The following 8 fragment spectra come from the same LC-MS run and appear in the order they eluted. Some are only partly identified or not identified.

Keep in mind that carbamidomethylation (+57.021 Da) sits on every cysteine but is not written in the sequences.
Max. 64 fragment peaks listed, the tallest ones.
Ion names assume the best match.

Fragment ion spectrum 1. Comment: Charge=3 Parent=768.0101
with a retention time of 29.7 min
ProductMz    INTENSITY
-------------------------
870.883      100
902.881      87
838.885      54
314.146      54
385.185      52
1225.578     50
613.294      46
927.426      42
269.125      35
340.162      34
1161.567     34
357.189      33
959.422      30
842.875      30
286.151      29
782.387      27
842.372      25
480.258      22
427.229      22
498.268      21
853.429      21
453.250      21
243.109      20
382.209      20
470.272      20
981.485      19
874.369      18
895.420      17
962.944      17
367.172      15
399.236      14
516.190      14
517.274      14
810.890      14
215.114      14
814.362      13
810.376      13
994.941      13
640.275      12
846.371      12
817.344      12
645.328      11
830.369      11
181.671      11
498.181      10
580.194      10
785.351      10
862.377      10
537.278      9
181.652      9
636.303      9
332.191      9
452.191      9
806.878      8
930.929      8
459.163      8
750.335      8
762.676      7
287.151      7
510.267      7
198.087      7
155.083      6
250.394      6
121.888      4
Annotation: {"y20-CH4SO++": 870.883, "y20++": 902.881, "b5": 314.146, "b6": 385.185, "y13": 1225.578, "y13++": 613.294, "y21-CH4SO++": 927.426, "a6": 357.189, "y21++": 959.422, "y19-CH4SO++ M+1": 842.875, "a5": 286.151, "y8": 782.387, "y19-CH4SO++": 842.372, "b7-H2O": 480.258, "b7": 498.268, "y9": 853.429, "b4": 243.109, "a7": 470.272, "y11": 981.485, "y19++": 874.369, "y22-CH4SO++": 962.944, "b6-H2O": 367.172, "y6": 517.274, "a4": 215.114, "y22++": 994.941, "y17++": 817.344, "y7": 645.328, "y17-CH4SO++": 785.351, "b8-H2O": 537.278, "y4": 332.191}
Potential peptides:
1. AGGGAALGGGGM(+31.99)GMPM(+15.99)GAAHQGQGGAK - 50%
2. AGGGAALGGGGMGM(+31.99)PM(+15.99)GAAHQGQGGAK - 35%
Localization is not certain.

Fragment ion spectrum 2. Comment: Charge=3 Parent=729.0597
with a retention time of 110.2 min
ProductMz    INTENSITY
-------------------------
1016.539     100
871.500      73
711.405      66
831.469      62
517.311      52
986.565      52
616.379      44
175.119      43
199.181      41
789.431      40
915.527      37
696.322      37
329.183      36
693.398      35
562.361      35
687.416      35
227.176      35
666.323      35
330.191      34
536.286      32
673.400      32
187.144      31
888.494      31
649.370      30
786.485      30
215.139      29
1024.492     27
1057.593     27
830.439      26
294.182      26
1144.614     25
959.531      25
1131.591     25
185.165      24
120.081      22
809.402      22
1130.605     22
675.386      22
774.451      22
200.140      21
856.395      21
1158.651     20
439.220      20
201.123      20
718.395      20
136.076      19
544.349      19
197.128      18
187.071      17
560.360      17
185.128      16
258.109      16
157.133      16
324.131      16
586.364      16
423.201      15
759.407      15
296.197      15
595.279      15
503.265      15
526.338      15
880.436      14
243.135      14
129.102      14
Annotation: {"y12": 1016.539, "y9": 831.469, "y5": 517.311, "y6": 616.379, "y1": 175.119, "a2": 199.181, "int AVSA": 329.183, "y7": 687.416, "b2": 227.176, "y11": 959.531, "y13": 1130.605, "y8": 774.451}
Potential peptides:
1. LLVTLEDNGVNGGAGSAVSAALR with an M+1 precursor - 85%

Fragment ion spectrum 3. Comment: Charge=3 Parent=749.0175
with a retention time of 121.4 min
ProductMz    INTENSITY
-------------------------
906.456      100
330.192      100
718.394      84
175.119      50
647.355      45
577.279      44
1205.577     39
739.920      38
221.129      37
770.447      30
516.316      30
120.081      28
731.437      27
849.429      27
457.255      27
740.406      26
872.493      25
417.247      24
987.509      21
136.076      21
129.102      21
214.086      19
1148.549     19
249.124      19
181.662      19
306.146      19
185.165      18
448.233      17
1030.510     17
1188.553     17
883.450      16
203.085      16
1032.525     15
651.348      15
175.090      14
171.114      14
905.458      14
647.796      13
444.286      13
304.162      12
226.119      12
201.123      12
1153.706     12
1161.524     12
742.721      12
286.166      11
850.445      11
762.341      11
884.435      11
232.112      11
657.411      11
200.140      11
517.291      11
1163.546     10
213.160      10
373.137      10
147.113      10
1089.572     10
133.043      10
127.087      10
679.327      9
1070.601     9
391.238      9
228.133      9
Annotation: {"y8": 906.456, "y6": 718.394, "y1": 175.119, "y5": 647.355, "y12": 1205.577, "a2": 221.129, "y4": 516.316, "Imm-F": 120.081, "y7": 849.429, "y3": 417.247, "y11": 1148.549, "b2": 249.124, "b3": 306.146, "y12-NH3": 1188.553, "y2": 304.162, "Imm-C(cam)": 133.043}
Potential peptides:
1. TFGLETMCVGGGQGMAMVIER with an M+1 precursor - 99%

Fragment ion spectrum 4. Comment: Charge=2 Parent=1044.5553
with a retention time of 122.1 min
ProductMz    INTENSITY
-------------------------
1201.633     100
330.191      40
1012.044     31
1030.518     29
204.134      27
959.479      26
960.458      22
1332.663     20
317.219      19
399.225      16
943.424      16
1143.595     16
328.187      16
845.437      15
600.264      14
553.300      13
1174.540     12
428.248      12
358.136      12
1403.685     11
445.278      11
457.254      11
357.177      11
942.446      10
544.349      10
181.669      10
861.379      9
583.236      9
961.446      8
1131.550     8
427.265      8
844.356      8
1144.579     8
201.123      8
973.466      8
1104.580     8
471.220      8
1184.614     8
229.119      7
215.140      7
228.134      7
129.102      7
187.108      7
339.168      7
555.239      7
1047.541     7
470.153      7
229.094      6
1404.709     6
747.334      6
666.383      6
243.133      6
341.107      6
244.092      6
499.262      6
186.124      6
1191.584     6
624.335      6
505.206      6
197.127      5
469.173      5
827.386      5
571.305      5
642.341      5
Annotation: {"y12": 1201.633, "y13": 1332.663, "b4": 399.225, "b3": 328.187, "a2": 201.123, "y11": 1104.580, "y12-NH3": 1184.614, "b2": 229.119, "b7-H2O": 666.383}
Potential peptides:
1. DIVAITAAMPGPTGLTAFGQR with an M+1 precursor - 90%

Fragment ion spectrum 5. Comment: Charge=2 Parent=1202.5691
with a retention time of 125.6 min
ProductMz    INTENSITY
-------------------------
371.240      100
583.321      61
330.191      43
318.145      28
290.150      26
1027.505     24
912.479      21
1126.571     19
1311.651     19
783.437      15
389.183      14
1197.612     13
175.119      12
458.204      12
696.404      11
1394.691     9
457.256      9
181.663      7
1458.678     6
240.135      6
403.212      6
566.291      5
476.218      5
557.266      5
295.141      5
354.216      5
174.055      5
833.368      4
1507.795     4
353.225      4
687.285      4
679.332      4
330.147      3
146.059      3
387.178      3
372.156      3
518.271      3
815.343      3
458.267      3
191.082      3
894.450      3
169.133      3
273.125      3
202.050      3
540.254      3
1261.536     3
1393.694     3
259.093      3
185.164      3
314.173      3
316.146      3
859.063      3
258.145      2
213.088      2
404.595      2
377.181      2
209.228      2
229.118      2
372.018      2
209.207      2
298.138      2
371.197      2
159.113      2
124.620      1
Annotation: {"y3": 371.240, "y5": 583.321, "b2": 318.145, "a2": 290.150, "y9": 1027.505, "y8": 912.479, "y10": 1126.571, "y12": 1311.651, "y7": 783.437, "b3": 389.183, "y11": 1197.612, "y1": 175.119, "b4-H2O": 458.204, "y6": 696.404, "y13-CH4SO": 1394.691, "y13": 1458.678, "int VAS-H2O": 240.135, "y5-NH3": 566.291, "b4": 476.218, "y3-NH3": 354.216, "b7": 833.368, "a1": 191.082, "b11-NH3": 1261.536, "int EE": 259.093, "int VAS": 258.145, "int PD": 213.088, "int VE": 229.118}
Potential peptides:
1. W(+31.99)VASVEELM(+15.99)NAVDESIPDPVR - 90%

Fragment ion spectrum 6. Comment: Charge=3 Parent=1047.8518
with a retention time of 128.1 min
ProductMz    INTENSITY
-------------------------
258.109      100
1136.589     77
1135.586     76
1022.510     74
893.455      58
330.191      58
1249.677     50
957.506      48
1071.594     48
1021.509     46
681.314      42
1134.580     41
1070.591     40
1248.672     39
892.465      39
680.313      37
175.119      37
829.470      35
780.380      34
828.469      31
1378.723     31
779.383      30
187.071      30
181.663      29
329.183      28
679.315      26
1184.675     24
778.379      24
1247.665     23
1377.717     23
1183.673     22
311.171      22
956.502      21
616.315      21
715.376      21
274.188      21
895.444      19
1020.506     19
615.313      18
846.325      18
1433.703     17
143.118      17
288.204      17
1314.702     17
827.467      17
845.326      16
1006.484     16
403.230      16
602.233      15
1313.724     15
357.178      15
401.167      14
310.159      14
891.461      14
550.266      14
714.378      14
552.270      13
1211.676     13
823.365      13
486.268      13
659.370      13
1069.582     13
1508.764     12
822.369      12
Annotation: {"y1": 175.119, "y10-H2O++": 615.313, "y2": 288.204, "y8": 1006.484, "y3": 403.230, "y6 M+1": 823.365, "y6": 822.369}
Potential peptides:
1. AMDASPM(+15.99)PVVGAINGPAIGAGLQLAMQCDLR with an M+1 precursor - 30%
2. AM(+15.99)DASPMPVVGAINGPAIGAGLQLAMQCDLR with an M+1 precursor - 20%
3. SVAAADRNSGTAITNDIGHLRTASGQTDVSR - 10%

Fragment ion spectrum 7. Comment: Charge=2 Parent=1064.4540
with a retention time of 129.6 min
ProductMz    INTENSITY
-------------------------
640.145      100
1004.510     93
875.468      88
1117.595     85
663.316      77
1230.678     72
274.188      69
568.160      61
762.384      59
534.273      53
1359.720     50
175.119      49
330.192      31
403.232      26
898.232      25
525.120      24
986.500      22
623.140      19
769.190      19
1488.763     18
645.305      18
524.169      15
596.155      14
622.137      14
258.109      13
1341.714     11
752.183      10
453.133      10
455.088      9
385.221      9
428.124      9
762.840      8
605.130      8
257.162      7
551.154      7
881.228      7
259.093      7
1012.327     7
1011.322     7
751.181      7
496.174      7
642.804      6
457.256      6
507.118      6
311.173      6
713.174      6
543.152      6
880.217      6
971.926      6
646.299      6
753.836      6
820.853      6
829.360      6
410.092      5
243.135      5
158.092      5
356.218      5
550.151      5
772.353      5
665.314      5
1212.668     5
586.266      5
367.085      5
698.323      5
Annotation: {"b6": 640.145, "y8": 1004.510, "y7": 875.468, "y9": 1117.595, "y5": 663.316, "y10": 1230.678, "y2": 274.188, "y6": 762.384, "y4": 534.273, "y11": 1359.720, "y1": 175.119, "y3": 403.232, "b8": 898.232, "b5": 525.120, "y8-H2O": 986.500, "b7": 769.190, "y12": 1488.763, "y5-H2O": 645.305, "b6-H2O": 622.137, "b3": 258.109, "y11-H2O": 1341.714, "y3-H2O": 385.221, "y2-NH3": 257.162, "int EE": 259.093, "b9 M+1": 1012.327, "b9": 1011.322, "b7-H2O": 751.181, "b8-H2O": 880.217, "int EL": 243.135, "y1-NH3": 158.092, "int ELL": 356.218, "y10-H2O": 1212.668}
Potential peptides:
1. ADAVDDEELLELVEMEVR plus an iron(III) ion in place of three protons (+52.911 Da), site not determined - 90%

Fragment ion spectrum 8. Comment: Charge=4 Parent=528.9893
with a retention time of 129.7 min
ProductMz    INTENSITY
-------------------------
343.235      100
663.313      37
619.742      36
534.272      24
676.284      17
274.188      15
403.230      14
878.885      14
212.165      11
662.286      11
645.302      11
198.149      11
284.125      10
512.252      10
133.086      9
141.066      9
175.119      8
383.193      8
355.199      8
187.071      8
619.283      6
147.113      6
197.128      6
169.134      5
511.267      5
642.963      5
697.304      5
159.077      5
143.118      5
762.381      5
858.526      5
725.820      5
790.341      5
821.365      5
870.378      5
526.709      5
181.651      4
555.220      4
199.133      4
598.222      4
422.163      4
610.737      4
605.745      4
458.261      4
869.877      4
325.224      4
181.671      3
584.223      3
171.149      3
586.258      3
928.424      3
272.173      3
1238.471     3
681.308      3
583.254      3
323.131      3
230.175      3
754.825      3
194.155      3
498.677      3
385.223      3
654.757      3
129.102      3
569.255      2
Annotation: {"y5": 663.313, "y4": 534.272, "y2": 274.188, "y3": 403.230, "y14++": 878.885, "y5-H2O": 645.302, "y1": 175.119, "b2": 187.071, "a2": 159.077, "y6": 762.381, "y13++": 821.365, "y14-NH3++": 870.378, "y14-H2O++": 869.877, "y15++": 928.424, "b11": 1238.471, "y3-H2O": 385.223}
Potential peptides:
1. ADAVDDEELLELVEMEVR and a calcium ion in place of two protons (+37.947 Da), position not fixed by the fragments - 90%

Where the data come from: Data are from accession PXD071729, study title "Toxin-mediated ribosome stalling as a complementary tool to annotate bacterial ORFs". The material is from Mycobacterium tuberculosis H37Rv. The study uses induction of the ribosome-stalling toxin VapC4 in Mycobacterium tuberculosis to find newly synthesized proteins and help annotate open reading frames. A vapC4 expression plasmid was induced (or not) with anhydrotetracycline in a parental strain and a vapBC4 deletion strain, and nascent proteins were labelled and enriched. The digesting enzyme was trypsin. Which instrument? Orbitrap Eclipse.